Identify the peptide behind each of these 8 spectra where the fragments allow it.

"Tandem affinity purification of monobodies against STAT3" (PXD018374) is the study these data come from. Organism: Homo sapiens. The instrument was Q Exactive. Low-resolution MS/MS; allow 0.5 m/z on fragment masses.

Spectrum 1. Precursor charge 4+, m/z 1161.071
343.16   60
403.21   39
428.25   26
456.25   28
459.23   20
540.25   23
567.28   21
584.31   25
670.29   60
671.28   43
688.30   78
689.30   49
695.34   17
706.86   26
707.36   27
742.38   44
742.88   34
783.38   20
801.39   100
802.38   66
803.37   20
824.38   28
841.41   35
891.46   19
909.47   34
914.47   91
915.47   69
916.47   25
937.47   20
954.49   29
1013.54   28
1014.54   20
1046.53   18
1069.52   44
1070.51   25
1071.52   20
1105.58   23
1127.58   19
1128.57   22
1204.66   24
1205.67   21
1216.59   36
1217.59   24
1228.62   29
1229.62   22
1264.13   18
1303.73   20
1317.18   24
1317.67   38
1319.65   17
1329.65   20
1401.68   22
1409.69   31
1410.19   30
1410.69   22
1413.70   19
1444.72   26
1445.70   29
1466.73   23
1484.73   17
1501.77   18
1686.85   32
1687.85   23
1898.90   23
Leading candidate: not identified
Measured neutral mass: 4640.255 Da

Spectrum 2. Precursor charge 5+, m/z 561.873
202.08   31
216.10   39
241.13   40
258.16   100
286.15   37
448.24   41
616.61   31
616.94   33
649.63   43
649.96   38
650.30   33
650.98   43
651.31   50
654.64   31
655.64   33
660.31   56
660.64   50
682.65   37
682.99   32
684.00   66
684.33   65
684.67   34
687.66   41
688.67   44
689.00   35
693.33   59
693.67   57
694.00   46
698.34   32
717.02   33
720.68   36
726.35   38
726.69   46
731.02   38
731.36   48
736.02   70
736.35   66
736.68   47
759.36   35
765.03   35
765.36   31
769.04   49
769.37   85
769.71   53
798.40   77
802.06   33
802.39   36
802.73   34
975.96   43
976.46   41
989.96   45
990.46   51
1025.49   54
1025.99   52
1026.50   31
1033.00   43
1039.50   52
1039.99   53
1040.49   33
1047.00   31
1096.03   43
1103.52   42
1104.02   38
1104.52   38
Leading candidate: not identified
Measured neutral mass: 2804.329 Da

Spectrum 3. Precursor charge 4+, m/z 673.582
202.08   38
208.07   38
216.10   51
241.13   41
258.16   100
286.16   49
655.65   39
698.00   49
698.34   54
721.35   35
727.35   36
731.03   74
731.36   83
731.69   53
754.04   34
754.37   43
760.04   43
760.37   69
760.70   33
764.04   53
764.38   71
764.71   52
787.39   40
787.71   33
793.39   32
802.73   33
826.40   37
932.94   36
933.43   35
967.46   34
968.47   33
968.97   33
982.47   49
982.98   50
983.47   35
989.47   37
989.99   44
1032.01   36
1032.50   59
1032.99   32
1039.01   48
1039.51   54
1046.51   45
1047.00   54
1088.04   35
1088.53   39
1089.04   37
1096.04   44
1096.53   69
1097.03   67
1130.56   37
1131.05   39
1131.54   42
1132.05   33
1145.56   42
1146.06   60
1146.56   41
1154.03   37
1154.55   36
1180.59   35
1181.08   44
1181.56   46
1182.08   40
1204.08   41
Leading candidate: unidentified
Measured neutral mass: 2690.299 Da

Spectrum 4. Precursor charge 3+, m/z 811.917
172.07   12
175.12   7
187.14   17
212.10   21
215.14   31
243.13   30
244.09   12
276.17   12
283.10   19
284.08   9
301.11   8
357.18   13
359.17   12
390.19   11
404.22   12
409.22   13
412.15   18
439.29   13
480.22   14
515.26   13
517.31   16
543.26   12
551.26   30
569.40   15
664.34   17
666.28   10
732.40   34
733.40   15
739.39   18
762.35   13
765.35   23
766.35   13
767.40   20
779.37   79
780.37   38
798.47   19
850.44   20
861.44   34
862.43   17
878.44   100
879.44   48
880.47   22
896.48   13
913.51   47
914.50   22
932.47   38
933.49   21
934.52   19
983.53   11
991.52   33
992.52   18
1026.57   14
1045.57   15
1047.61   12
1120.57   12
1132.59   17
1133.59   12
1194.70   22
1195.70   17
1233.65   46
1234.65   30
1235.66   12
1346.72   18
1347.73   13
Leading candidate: unknown
Measured neutral mass: 2432.729 Da

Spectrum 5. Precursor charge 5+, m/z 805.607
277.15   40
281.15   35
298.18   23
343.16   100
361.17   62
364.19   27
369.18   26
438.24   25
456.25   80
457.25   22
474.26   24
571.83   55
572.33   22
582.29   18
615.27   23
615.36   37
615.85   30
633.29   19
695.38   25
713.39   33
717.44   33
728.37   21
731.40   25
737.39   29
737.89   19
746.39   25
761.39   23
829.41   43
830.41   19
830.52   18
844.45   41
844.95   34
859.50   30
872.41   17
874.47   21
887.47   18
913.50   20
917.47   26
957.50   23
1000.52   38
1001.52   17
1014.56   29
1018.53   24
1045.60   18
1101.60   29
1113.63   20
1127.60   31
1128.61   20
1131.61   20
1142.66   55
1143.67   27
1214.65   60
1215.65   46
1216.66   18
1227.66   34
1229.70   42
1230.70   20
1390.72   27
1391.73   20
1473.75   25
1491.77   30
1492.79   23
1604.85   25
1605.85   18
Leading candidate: no peptide assigned
Measured neutral mass: 4022.999 Da

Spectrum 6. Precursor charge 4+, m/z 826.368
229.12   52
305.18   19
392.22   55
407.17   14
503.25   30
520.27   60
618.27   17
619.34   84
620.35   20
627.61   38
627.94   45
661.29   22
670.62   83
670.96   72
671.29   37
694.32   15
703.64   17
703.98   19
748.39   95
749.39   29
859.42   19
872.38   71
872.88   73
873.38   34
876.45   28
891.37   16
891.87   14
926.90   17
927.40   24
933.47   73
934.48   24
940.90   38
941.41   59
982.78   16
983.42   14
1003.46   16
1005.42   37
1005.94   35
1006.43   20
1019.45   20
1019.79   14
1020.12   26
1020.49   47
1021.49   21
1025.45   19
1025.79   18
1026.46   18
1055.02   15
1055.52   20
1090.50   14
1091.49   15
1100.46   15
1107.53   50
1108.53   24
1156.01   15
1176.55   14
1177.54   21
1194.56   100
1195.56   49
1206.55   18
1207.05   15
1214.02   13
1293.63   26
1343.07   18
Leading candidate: none found
Measured neutral mass: 3301.443 Da

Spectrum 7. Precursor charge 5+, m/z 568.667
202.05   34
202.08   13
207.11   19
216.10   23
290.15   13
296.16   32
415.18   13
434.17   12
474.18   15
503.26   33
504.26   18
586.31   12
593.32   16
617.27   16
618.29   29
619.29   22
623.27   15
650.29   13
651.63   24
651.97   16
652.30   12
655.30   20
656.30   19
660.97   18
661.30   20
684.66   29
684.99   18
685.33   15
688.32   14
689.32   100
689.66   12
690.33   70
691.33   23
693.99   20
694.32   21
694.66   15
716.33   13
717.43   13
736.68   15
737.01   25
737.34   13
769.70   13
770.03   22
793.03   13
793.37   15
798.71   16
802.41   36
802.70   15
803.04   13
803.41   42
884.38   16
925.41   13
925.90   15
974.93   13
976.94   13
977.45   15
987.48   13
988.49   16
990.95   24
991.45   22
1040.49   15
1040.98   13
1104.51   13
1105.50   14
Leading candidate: unassigned
Measured neutral mass: 2838.299 Da

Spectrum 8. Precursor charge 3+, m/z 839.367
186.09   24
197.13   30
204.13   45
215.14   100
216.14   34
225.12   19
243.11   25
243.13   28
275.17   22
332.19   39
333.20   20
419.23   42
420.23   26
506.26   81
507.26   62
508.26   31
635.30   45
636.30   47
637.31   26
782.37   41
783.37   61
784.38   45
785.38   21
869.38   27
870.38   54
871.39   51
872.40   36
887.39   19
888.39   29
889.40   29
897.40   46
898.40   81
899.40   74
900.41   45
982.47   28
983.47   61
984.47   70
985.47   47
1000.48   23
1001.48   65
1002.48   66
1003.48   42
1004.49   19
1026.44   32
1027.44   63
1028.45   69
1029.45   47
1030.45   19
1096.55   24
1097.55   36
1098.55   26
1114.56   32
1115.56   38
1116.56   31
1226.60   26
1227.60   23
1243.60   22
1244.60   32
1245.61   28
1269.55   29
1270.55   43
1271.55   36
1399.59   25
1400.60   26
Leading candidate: no reliable match
Measured neutral mass: 2515.079 Da